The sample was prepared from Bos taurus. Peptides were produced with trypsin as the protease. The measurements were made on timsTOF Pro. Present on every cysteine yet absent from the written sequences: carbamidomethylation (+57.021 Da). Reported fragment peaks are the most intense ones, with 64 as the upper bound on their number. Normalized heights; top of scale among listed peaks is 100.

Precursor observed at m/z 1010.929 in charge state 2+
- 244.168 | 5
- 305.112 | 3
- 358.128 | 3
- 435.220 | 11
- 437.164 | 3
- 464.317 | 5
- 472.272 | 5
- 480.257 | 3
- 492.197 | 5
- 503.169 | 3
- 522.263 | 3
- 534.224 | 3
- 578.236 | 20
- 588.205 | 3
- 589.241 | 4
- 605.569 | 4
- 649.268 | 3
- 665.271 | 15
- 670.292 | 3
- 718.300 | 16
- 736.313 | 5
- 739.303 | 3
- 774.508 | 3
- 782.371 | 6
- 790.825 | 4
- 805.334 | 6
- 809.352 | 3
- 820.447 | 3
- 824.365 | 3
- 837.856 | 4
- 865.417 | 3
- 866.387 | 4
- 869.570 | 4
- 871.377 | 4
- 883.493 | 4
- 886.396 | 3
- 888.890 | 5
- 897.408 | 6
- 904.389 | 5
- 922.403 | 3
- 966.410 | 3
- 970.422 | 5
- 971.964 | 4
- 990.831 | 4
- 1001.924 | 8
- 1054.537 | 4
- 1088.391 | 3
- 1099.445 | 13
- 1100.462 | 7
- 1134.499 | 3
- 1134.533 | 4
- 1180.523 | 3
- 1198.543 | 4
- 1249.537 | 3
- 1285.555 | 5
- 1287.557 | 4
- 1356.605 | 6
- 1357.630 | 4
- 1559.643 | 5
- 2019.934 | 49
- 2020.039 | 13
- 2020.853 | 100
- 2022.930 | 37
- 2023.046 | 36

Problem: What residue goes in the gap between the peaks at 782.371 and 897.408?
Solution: Gap: 115.037 | Match: aspartate (D) | Residue mass: 115.027

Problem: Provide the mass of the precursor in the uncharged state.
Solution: From (m/z − 1.00728) × 2 we get 2019.843 Da.

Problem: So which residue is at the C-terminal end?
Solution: It is lysine (K).

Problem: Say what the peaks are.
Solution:
244.168 → y2+ +PK
472.272 → y4+ +DL
782.371 → y6+ +M(ox)Y
897.408 → y7+ +D
1099.445 → y9+ +DS
1198.543 → y10+ +V
1285.555 → y11+ +S
1356.605 → y12+ +A
578.236 → b5+
665.271 → b6+ +S
736.313 → b7+ +A
922.403 → b9+ +SV
966.410 → y8-H2O+
1134.533 → y10-CH4SO+
1180.523 → y10-H2O+
670.292 → y12-NH3++
718.300 → b7-H2O+
805.334 → b8-H2O+
904.389 → b9-H2O+
1001.924 → prec-H2O++
2020.853 → prec+

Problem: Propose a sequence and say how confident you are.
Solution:
- FSDLDSASVDSDM(ox)YDLPK (confidence 0.99)

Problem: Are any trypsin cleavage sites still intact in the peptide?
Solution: None were missed.

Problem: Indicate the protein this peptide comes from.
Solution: EMD protein (EMD, Q3SX08), residues 62 to 79.

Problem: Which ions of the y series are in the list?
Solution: y2, y4, y6, y7, y9, y10, y11 and y12.